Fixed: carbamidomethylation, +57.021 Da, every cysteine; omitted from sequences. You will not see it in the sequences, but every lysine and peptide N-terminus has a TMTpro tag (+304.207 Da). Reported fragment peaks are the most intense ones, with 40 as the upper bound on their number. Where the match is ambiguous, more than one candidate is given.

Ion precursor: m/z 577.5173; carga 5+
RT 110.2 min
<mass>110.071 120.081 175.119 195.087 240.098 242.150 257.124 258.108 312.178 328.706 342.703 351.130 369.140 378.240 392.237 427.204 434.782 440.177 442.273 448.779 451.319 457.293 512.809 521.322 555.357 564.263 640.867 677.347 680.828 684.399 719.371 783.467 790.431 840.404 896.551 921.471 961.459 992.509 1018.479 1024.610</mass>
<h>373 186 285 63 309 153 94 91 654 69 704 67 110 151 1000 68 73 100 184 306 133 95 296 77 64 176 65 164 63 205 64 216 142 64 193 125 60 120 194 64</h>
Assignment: HLEVLQQQLLQEQAMLLHDHR (99%)
Formula: C120[13C]7H208N36[15N]2O36S
Theoretical neutral mass: 2882.5510 Da
Precursor error: -0.3 ppm
Cleavages seen: 15 of 20
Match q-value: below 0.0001
Neutral mass: 2882.550 Da
Assignments:
immonium H	110.071
y1	175.119
internal QE-H2O	240.098
internal LQ	242.150
internal QQ	257.124
internal QE	258.108
y2	312.178
b3++	342.703
b4++	392.237
y3	427.204
b1	442.273
b5++	448.779
b6++	512.809
b2	555.357
y4	564.263
b8++	640.867
y5	677.347
y11-NH3++	680.828
b3	684.399
b4	783.467
y6	790.431
b5	896.551
y7	921.471
y8	992.509
b6	1024.610

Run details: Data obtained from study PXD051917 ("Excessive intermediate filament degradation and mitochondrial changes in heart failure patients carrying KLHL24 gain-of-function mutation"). Biological source: Homo sapiens. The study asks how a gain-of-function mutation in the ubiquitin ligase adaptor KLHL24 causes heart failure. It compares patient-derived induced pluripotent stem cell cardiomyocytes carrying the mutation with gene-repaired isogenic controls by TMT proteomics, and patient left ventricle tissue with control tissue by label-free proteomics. The enzyme used for digestion was trypsin. The spectra come from Orbitrap Exploris 480, and fragmentation was by HCD.